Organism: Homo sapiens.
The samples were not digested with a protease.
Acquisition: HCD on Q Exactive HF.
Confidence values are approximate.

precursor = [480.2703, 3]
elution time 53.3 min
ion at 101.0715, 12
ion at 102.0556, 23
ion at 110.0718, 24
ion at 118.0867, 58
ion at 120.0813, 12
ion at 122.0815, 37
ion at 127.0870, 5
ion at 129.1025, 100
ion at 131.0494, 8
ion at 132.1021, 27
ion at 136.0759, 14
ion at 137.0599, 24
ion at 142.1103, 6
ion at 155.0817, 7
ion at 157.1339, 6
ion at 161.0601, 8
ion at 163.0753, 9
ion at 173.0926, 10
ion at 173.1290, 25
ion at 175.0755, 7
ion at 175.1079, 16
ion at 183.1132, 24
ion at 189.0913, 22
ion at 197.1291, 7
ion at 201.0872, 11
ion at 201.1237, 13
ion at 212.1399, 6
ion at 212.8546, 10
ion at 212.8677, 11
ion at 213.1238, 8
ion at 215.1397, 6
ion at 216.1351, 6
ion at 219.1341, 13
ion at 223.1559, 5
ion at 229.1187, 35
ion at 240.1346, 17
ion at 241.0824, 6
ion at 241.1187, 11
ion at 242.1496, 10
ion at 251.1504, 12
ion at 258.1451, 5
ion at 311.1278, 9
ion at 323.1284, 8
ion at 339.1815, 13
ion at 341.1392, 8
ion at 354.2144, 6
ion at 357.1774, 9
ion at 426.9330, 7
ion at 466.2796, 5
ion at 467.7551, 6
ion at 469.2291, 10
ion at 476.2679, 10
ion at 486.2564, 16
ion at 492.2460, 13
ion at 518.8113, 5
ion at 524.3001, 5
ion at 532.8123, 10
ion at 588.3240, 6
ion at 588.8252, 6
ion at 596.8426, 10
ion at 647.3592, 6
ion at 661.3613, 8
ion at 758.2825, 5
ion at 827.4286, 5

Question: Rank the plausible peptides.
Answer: KELDSKLHLQEV
Confidence in the match: very strong
Other possibilities: none

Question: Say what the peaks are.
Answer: y1 at 118.0867, b2 at 258.1451, b4 at 486.2564, b8^2 at 476.2679, b9^2 at 532.8123, b10^2 at 596.8426, b11^2 at 661.3613, y2-18 at 229.1187, y3-18 at 357.1774, b2-18 at 240.1346, b2-17 at 241.1187, b4-17 at 469.2291, b8-17^2 at 467.7551, b9-17^2 at 524.3001, b10-17^2 at 588.3240, internal SKLH at 466.2796, imm. Q at 101.0715, imm. E at 102.0556, imm. H at 110.0718, b10-17^2 iso1 at 588.8252

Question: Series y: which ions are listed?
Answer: y1.

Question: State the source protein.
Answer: Centromere protein F (CENPF, P49454), residues 1805 to 1816.

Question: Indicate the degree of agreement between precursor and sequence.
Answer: The m/z should be 480.2682 in theory, so the error is +4.4 ppm.

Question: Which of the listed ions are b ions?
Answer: b2, b4, b8, b9, b10 and b11.